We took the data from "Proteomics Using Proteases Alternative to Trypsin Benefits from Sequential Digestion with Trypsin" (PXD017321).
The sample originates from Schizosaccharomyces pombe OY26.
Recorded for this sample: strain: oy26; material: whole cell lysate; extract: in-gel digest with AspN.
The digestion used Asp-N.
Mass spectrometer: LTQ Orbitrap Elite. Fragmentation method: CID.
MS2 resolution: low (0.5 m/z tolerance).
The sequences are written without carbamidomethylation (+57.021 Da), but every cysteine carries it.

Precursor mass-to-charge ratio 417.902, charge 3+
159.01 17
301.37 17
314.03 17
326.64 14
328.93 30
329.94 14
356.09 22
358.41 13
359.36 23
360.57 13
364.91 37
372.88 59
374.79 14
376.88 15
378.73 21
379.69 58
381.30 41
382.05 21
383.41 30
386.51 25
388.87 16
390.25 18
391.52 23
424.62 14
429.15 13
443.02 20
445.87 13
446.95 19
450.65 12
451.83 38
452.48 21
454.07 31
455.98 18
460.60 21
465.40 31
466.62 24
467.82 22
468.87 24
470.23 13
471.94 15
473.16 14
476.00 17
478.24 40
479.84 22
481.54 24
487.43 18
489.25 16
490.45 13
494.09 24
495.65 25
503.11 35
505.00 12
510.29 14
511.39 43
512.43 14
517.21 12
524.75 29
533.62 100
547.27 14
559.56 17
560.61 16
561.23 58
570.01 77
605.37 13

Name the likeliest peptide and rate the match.
DAYHKLRHVI
Estimated confidence: secure

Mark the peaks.
364.91 (b(6)^2), 379.69 (y(9)^3), 383.41 (y(6)^2), 451.83 (y(7)^2), 511.39 (b(8)^2), 533.62 (y(8)^2), 561.23 (b(9)^2)

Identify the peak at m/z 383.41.
m/z 383.41 is identified as y(6)^2, representing the last 6 residues (KLRHVI), charge 2+.

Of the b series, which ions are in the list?
b6, b8 and b9.

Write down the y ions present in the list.
y6, y7, y8 and y9.

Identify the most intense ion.
The m/z 533.62 peak is y(8)^2, meaning the last 8 residues (YHKLRHVI), charge 2+.